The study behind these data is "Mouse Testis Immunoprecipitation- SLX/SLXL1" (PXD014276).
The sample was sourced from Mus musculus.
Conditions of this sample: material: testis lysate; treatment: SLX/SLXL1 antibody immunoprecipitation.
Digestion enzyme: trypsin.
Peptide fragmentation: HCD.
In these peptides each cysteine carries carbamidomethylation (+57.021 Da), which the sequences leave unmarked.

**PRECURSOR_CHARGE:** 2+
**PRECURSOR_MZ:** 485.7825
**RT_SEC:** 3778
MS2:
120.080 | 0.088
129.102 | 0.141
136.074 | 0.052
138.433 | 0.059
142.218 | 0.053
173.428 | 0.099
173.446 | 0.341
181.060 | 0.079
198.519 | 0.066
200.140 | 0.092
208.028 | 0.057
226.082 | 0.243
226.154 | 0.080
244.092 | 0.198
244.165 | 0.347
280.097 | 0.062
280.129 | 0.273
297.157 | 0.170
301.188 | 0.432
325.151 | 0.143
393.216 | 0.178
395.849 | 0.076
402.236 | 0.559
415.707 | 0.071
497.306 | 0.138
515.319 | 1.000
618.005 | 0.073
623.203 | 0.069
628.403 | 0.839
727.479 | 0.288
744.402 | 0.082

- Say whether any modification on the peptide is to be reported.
  Negative.

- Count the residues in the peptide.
  It contains 9 residues.

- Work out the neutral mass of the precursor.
  969.550 Da, obtained as 2 × (m/z − 1.00728).

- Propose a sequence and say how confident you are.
  ENVILTGPK
Probability: 99%
Alternative assignments: none close

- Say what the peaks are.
  129.102 y1-H2O; 226.082 b2-H2O; 226.154 y2-H2O; 244.092 b2; 244.165 y2; 301.188 y3; 325.151 b3-H2O; 402.236 y4; 497.306 y5-H2O; 515.319 y5; 628.403 y6; 727.479 y7

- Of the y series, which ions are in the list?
  y2, y3, y4, y5, y6 and y7.

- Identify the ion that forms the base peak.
  For m/z 515.319, the assignment is y5: the last 5 residues (LTGPK), charge 1+.

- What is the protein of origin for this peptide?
  3'-5' RNA helicase YTHDC2 (Ythdc2, B2RR83), residues 1004 to 1012.

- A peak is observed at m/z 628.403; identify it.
  The ion at m/z 628.403 is y6, corresponding to the last 6 residues (ILTGPK), charge 1+.